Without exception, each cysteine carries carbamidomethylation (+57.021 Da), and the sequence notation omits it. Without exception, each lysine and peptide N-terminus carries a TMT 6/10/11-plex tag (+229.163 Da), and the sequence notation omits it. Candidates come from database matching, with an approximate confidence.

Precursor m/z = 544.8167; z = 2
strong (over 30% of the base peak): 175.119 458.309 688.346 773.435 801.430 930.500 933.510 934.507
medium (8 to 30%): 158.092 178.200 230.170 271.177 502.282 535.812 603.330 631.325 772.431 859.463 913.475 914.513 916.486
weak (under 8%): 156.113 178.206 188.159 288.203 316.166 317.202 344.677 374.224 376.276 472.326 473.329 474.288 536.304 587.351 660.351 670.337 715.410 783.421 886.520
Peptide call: SGQEGILR (0.99)
Mass error: -0.0 ppm | Explained intensity: 65% | Cleavages seen: 7 of 7 | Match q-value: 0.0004 | Organism: Mus musculus | Neutral mass: 1087.619 Da
Identified fragments:
ion	m/z
y1-NH3	158.092
y1	175.119
intact tag	230.170
y2-NH3	271.177
y2	288.203
b1	317.202
b2	374.224
y4	458.309
a3	474.288
b3	502.282
precursor-H2O(2+)	535.812
precursor-NH3(2+)	536.304
y5	587.351
a4	603.330
b4	631.325
a5	660.351
b5-H2O	670.337
b5	688.346
y6	715.410
y7	772.431
a6	773.435
b6-H2O	783.421
b6	801.430
a7	886.520
b7	914.513

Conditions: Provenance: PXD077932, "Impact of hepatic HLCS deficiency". The sample under study is from Mus musculus. The proteins were cleaved with trypsin. Precursors were fragmented using HCD; instrument: Orbitrap Fusion Lumos.